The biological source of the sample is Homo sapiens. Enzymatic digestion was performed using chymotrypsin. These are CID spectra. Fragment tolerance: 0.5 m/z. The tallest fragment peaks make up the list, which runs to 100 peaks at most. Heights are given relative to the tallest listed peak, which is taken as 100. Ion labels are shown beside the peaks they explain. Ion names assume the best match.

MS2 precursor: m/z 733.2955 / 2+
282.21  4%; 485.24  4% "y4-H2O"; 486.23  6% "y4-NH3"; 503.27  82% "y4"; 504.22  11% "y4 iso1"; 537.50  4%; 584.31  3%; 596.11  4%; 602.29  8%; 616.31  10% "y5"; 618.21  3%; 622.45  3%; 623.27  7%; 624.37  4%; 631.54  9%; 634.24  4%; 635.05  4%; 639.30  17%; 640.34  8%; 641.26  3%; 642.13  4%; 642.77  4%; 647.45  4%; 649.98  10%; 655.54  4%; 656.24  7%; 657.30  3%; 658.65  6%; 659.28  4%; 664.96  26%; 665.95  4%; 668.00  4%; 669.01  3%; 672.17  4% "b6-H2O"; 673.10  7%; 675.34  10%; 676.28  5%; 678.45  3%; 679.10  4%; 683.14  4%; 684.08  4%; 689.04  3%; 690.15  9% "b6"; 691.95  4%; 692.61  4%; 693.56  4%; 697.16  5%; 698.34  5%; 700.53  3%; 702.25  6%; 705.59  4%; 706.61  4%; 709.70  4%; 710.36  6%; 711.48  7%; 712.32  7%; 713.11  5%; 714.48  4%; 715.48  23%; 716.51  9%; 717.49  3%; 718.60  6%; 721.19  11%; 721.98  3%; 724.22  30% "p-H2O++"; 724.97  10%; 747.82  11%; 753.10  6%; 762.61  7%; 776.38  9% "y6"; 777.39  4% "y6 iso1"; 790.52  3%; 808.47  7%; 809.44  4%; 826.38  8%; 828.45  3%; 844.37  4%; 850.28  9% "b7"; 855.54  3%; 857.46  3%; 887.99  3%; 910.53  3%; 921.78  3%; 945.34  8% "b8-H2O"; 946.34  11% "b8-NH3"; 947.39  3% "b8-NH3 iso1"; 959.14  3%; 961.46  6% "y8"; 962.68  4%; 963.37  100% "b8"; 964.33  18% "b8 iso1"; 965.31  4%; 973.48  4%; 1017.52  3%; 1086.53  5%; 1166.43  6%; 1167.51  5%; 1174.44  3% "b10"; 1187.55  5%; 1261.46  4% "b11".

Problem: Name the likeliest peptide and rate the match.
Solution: {"C[Carbamidomethyl]QSEGQC[Carbamidomethyl]IPNSW": 0.99}